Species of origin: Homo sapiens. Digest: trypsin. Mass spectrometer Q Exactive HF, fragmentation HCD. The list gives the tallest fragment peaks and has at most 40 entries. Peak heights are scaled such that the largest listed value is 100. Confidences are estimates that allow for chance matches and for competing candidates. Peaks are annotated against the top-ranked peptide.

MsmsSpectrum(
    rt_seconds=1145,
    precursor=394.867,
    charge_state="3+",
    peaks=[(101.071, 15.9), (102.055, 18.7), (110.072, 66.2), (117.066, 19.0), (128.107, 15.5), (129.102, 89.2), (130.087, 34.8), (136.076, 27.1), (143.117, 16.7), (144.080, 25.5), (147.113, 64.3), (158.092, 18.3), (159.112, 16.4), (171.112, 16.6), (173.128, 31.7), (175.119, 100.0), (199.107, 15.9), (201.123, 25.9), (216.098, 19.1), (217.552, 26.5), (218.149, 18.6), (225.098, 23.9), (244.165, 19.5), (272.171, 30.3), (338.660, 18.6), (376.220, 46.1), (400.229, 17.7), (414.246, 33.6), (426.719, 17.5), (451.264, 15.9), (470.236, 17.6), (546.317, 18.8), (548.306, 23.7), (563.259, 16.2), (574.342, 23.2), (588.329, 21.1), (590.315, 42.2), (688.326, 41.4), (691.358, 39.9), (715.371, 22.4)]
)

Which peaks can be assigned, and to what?
y1 +R at 175.119; y2 +P at 272.171; y3 +Q at 400.229; y6 +DTV at 715.371; y7^2 +H at 426.719; y8^2 +S at 470.236; y1-NH3 at 158.092; a2 at 117.066; imm. Q at 101.071; imm. H at 110.072

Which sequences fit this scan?
GSVSHDTVQPR 99%